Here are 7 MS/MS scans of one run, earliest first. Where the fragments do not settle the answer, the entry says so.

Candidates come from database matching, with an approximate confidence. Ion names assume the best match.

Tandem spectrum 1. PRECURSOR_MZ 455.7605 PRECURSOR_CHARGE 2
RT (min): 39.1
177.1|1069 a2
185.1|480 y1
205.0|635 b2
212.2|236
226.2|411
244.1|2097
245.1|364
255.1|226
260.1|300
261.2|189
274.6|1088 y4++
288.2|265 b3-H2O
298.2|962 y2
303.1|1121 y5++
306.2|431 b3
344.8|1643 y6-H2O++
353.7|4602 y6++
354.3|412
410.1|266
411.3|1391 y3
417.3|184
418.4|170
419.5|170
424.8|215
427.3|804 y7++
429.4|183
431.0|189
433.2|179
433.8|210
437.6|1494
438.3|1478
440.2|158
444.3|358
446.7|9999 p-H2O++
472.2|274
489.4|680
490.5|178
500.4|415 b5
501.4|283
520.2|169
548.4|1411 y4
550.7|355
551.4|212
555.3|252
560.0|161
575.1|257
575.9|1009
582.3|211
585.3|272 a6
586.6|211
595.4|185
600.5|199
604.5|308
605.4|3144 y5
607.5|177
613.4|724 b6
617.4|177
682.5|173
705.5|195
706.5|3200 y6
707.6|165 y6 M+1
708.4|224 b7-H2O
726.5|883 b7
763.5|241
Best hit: GFTGHIIR(+10)
How sure: 0.99
Mass error: +0.5 ppm | Intensity explained: 69% | Source protein: FeS assembly protein SufD (sufD, A0A0H3KFA1) | Species: Staphylococcus aureus

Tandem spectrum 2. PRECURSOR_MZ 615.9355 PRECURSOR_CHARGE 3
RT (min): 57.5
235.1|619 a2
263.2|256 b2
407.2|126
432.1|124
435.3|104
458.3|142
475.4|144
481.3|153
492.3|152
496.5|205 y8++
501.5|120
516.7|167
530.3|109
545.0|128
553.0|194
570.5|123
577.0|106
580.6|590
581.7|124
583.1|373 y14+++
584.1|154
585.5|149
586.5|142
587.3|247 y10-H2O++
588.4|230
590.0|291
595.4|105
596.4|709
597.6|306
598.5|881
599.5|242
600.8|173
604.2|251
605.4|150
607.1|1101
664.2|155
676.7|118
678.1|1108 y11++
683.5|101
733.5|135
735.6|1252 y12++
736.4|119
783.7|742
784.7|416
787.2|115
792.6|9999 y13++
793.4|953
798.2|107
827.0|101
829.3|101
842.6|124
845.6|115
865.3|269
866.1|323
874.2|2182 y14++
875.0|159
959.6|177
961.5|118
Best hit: VYNDYSIEEHN(deam)GNYK
How sure: 0.80

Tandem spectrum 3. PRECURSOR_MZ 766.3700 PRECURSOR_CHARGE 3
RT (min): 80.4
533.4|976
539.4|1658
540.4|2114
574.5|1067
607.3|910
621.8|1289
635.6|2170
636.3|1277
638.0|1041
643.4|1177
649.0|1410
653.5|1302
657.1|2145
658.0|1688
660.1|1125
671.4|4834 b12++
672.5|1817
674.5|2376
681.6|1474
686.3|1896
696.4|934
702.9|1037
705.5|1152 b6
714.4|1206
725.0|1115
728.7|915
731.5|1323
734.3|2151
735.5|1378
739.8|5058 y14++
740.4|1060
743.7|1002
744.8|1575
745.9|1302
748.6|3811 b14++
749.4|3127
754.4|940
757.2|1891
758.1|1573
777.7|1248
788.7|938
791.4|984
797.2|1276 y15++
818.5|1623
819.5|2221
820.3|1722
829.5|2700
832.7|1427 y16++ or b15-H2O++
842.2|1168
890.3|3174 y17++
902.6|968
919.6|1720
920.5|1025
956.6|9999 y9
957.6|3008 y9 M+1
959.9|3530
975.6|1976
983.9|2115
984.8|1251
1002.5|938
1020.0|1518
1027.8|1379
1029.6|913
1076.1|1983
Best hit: FENKDAN(deam)GQQHAPGWGLDALK
How sure: 0.90
Mass error: +0.4 ppm | Intensity explained: 29% | Source protein: Uncharacterized protein (NWMN_0347, A0A0H3K6W6) | Species: Staphylococcus aureus

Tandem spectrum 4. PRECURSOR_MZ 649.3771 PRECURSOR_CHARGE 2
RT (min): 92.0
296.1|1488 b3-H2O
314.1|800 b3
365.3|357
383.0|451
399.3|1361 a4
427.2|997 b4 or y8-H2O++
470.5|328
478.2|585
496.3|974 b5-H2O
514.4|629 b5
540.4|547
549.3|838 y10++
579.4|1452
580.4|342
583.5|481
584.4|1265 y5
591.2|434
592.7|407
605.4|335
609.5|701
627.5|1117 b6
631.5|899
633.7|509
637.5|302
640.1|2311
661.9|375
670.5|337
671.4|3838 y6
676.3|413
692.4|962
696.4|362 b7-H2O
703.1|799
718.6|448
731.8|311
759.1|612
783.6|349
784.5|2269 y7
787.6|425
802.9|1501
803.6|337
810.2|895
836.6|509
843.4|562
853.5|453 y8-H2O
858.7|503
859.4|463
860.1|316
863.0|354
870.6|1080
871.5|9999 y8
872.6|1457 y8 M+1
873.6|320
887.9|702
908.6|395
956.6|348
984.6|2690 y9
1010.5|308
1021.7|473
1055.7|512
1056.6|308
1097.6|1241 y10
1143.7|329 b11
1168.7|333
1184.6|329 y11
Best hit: ISLISISNTVDK(+8)
How sure: 0.99
Mass error: +1.2 ppm | Intensity explained: 56% | Source protein: Proline dipeptidase (NWMN_1434, A0A0H3KCW8) | Species: Staphylococcus aureus

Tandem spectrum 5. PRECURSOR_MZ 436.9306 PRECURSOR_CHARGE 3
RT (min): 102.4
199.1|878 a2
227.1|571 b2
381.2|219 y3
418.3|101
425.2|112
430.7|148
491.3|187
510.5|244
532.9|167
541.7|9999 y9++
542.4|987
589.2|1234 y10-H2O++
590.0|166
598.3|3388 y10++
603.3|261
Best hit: LLTDAYK(+8)DLLK(+8)
How sure: 0.90
Mass error: +2.2 ppm | Intensity explained: 87% | Source protein: Foldase protein PrsA (prsA, A6QI23) | Species: Staphylococcus aureus

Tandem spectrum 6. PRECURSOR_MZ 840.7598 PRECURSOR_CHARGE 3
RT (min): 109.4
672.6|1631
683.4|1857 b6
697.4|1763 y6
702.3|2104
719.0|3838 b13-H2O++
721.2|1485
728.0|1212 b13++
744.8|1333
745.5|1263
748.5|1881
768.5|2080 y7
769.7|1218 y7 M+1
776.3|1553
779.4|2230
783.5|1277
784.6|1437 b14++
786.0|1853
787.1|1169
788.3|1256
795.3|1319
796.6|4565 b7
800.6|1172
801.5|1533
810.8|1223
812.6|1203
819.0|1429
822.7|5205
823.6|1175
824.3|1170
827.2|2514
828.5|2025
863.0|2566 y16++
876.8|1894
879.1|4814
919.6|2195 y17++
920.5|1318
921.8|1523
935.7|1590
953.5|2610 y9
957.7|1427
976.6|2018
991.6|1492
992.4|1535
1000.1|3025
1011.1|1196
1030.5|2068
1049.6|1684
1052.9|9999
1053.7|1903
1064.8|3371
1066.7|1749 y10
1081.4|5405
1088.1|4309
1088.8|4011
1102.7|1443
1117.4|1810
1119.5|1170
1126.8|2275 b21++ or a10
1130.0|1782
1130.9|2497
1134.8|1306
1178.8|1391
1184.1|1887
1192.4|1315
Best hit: NQALQQLPNFQTALNAANNEANK(+8)
How sure: 0.70

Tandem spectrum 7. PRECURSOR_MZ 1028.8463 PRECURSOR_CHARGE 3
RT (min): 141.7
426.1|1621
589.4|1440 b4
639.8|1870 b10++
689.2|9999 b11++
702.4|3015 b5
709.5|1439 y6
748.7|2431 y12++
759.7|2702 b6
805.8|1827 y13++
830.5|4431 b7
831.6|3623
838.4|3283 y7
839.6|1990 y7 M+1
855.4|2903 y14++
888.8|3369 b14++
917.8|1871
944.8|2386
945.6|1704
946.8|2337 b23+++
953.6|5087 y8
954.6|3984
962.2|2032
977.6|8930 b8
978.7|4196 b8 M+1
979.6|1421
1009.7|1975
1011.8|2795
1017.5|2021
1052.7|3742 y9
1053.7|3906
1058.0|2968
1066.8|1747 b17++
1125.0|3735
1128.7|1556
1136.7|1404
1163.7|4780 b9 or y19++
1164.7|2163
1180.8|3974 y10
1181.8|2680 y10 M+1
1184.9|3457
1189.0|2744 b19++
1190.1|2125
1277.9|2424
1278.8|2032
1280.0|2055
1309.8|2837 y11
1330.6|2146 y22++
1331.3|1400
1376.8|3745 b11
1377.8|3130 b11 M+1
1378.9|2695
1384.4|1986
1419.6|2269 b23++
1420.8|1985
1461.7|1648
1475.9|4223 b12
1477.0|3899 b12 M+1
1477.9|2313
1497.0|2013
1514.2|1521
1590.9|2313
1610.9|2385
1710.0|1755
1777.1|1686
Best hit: (cam)-RPDYIGAFWNVVNWEKVDELYNATK
How sure: 0.60

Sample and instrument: The biological source of the sample is Staphylococcus aureus subsp. aureus str. Newman. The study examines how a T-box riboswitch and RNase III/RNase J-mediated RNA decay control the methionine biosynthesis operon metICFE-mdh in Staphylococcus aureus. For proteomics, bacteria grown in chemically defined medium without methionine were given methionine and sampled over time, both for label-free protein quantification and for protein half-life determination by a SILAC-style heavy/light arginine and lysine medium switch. Digestion of the proteins employed trypsin. Acquired with CID fragmentation. Fragment masses are of low resolution, good to about 0.5 m/z.